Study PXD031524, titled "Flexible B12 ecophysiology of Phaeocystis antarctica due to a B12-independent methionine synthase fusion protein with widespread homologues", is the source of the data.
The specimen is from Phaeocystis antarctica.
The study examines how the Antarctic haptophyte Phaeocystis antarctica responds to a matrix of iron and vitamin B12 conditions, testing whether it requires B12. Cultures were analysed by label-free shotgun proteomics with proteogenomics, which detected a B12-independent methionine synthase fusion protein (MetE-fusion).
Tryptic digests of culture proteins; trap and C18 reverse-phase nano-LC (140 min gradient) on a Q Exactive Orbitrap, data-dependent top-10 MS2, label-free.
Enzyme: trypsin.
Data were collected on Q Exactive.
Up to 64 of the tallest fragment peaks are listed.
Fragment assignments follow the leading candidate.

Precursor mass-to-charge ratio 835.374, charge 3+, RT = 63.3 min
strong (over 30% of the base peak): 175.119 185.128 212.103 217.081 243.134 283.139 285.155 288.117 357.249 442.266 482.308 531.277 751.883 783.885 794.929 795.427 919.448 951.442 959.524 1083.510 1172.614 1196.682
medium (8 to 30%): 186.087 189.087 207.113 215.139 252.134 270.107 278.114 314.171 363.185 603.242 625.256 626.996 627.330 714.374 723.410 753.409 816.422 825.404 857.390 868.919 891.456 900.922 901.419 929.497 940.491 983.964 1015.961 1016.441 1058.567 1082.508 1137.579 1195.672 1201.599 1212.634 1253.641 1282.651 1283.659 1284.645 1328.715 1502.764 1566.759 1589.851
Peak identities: 357.249: y3 +PLK | 959.524: y8 | 1253.641: y10 +FM[Oxidation] | 627.330: y10++ | 1566.759: y13 +PTD | 783.885: y13++ | 857.390: y14++ +M[Oxidation] | 900.922: y15++ +S | 951.442: y16++ +T | 1015.961: y17++ +E | 217.081: b2 +TD | 288.117: b3 +A | 603.242: b5 +WE | 1502.764: y13-CH4SO | 751.883: y13-CH4SO++ | 825.404: y14-CH4SO++ | 868.919: y15-CH4SO++ | 983.964: y17-CH4SO++ | 270.107: b3-H2O | 189.087: a2 | 901.419: y15++ iso1
Ranked matches:
  TDAWETSM[Oxidation]PTDFM[Oxidation]GPYREPLK | 99%
Modifications: oxidation on M8 and oxidation on M13; Calculated mass: 2503.1036 Da; Matched intensity: 31%; Bonds covered: 10 of 20; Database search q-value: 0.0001; Neutral mass: 2503.100 Da